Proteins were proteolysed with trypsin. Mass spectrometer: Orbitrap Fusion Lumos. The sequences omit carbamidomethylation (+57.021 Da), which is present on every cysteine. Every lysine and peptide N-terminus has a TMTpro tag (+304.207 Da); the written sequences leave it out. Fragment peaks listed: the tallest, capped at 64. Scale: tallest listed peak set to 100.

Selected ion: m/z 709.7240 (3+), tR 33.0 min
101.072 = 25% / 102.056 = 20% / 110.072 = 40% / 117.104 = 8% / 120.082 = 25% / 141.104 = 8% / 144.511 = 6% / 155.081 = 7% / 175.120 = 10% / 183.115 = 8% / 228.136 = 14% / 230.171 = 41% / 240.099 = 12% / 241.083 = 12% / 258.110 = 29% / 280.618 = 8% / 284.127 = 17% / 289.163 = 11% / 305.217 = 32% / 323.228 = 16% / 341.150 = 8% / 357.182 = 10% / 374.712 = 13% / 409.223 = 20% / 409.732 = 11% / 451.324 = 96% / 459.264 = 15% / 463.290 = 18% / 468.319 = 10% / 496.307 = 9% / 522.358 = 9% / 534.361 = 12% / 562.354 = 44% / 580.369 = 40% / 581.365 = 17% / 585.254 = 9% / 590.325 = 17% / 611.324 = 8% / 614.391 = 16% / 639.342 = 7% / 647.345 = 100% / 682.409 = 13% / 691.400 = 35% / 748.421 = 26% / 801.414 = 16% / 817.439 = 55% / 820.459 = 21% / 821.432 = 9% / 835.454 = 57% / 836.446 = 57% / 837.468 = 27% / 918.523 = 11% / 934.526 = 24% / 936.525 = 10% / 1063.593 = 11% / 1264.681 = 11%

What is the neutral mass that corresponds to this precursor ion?
2126.150 Da, calculated as (m/z − 1.00728) × 3.

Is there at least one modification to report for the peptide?
Negative.

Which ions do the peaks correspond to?
- 451.324: y1 +K
- 580.369: y2 +E
- 837.468: y4 +QE
- 936.525: y5 +V
- 463.290: b2 +GT
- 562.354: b3 +V
- 691.400: b4 +E
- 748.421: b5 +G
- 835.454: b6 +S
- 934.526: b7 +V
- 918.523: y5-H2O
- 817.439: b6-H2O
- 534.361: a3
- 357.182: int(VQE)
- 101.072: imm(Q)
- 102.056: imm(E)
- 305.217: intact tag

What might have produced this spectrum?
* GTVEGSVQEVQEEK 99%

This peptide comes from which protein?
PHD finger protein 24 (Phf24, Q80TL4), residues 46 to 59.

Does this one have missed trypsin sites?
Zero missed sites.

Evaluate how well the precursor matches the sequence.
That is an error of +7.0 ppm, since the calculated m/z is 709.7190.